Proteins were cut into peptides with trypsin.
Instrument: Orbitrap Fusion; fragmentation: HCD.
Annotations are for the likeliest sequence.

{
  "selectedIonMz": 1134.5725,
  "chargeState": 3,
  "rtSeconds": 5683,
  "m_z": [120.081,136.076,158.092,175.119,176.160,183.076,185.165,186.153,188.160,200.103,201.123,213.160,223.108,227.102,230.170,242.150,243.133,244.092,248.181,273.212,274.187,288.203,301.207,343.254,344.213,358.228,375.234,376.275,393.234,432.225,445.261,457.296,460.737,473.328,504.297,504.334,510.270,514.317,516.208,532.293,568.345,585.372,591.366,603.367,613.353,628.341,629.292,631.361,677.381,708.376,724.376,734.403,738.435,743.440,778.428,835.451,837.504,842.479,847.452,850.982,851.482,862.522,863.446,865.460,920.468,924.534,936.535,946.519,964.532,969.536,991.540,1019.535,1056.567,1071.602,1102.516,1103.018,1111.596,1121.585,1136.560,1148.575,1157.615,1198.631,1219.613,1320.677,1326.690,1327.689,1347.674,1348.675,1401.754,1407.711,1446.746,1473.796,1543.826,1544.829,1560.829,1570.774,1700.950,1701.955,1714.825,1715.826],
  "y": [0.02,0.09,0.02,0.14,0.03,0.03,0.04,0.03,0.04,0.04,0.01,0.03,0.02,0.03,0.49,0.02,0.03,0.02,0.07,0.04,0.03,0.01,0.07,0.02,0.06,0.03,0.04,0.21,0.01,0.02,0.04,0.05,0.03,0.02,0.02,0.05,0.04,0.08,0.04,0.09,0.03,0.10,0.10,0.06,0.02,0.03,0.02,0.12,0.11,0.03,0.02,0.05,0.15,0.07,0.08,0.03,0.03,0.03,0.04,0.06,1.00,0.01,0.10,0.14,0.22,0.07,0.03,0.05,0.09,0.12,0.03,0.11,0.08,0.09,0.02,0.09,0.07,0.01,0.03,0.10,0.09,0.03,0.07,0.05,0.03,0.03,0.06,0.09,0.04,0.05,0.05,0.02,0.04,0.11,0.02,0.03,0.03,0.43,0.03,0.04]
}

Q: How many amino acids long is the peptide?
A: Residues: 30.

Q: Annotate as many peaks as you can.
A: imm Y (136.076) | y1-NH3 (158.092) | y1 (175.119) | intact tag (230.170) | int GEG (244.092) | y2 (274.187) | b1 (344.213) | y3 (375.234) | b2 (457.296) | b3 (514.317) | y5-NH3 (568.345) | y5 (585.372) | b4 (677.381) | b5 (734.403) | y7 (743.440) | a6 (835.451) | b6 (863.446) | b7 (920.468) | y9 (969.536) | a8 (991.540) | b8 (1019.535) | y10 (1056.567) | b9 (1148.575) | y11 (1157.615) | b10 (1219.613) | y12 (1320.677) | b11 (1347.674) | b11 M+1 (1348.675) | y13 (1407.711) | b12 (1446.746) | y14 (1570.774) | y16 (1714.825) | y16 M+1 (1715.826)

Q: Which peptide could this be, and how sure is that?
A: (+229.16)-NLGYGEGVEAQVIQGSYSYTSPEGTPITVR [confident, 99%]

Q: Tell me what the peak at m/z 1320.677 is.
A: m/z 1320.677: y12, the last 12 residues (YTSPEGTPITVR), charge 1+.